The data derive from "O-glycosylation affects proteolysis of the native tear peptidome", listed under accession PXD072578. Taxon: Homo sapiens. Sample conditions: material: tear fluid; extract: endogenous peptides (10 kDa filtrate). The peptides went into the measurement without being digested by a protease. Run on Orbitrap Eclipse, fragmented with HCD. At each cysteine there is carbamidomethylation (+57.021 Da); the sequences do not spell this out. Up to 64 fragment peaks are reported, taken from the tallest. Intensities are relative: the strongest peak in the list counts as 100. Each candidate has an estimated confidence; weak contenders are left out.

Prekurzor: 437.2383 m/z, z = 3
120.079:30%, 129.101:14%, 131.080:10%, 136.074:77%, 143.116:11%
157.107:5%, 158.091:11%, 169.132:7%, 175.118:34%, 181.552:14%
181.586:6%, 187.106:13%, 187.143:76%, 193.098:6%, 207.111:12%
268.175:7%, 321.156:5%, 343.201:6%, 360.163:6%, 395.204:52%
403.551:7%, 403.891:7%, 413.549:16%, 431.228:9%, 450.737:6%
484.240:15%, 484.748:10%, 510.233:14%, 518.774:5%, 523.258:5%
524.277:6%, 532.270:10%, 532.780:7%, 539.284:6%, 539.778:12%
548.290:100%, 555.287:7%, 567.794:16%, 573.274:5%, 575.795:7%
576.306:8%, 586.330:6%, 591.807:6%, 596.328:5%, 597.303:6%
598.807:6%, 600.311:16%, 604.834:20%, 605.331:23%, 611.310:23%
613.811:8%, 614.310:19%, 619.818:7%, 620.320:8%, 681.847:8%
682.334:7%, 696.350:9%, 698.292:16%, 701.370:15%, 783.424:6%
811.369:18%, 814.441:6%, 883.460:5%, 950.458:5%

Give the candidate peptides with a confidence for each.
TLKRLGMDGYR
Conf.: 0.99

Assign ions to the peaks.
175.118 -> y1; 395.204 -> y3; 510.233 -> y4; 698.292 -> y6; 811.369 -> y7; 484.240 -> y8²⁺; 548.290 -> y9²⁺; 604.834 -> y10²⁺; 157.107 -> y1-H2O; 158.091 -> y1-NH3; 321.156 -> y2-NH3; 950.458 -> y8-NH3; 539.284 -> y9-H2O²⁺; 539.778 -> y9-NH3²⁺; 596.328 -> y10-NH3²⁺; 187.143 -> a2; 431.228 -> prec-H2O³⁺; 136.074 -> immonium Y; 605.331 -> y10²⁺ iso1

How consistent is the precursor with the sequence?
m/z calculated: 437.2397. Resulting error: -3.2 ppm.

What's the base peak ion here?
The peak at m/z 548.290 comes from y9²⁺, that is, the last 9 residues (KRLGMDGYR), charge 2+.

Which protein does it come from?
Lysozyme C (LYZ, P61626), residues 29 to 39.

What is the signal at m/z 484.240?
The signal at m/z 484.240 corresponds to y8²⁺, namely the last 8 residues (RLGMDGYR), charge 2+.